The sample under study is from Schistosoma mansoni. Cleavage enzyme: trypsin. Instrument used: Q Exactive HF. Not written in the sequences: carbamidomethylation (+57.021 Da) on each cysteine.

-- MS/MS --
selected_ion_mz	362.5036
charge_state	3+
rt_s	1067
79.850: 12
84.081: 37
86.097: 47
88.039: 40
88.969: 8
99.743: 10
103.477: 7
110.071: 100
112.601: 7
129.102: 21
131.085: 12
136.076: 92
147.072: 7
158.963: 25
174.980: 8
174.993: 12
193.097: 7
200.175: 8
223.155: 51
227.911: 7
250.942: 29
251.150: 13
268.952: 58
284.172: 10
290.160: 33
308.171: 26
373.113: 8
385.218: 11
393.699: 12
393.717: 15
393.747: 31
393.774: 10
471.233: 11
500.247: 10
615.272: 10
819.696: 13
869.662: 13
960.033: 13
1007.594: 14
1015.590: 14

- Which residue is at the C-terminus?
  Lysine, K.

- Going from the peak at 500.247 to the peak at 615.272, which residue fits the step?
  For a gap of 115.025, the match is aspartate (D), with residue mass 115.027.

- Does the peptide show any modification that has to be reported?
  No, nothing to report.

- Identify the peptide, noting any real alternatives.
  HIGYDDTHK, probability 99%

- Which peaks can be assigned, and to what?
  {"immonium H": 110.071, "immonium Y": 136.076, "a(2)": 223.155, "immonium L/I": 86.097, "immonium D": 88.039, "immonium K-NH3": 84.081, "b(3)-H2O": 290.160, "b(3)": 308.171, "y(1)-H2O": 129.102, "b(2)": 251.150, "b(4)": 471.233, "y(3)": 385.218, "y(2)": 284.172, "y(4)": 500.247, "y(5)": 615.272}